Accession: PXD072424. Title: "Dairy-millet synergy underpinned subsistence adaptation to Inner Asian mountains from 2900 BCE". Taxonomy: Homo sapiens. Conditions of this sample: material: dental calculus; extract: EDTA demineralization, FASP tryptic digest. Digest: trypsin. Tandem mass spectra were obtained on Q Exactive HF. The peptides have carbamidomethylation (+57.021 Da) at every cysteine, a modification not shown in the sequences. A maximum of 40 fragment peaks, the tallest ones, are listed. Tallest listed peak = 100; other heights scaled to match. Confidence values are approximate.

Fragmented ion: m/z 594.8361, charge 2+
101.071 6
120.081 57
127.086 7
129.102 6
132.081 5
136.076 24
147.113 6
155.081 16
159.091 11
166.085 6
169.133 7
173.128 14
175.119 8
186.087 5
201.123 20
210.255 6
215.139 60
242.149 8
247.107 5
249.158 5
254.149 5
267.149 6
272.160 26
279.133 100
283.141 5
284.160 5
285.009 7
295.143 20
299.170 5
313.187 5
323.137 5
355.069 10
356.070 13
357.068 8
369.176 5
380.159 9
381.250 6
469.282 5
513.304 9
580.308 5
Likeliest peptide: SLLQAVANLPY (50%)
Fragment ions:
- 101.071: Imm-Q
- 136.076: Imm-Y
- 173.128: a2
- 201.123: b2
- 242.149: AVA internal
- 279.133: y2
- 299.170: QAV internal
- 313.187: LQA internal
- 513.304: b5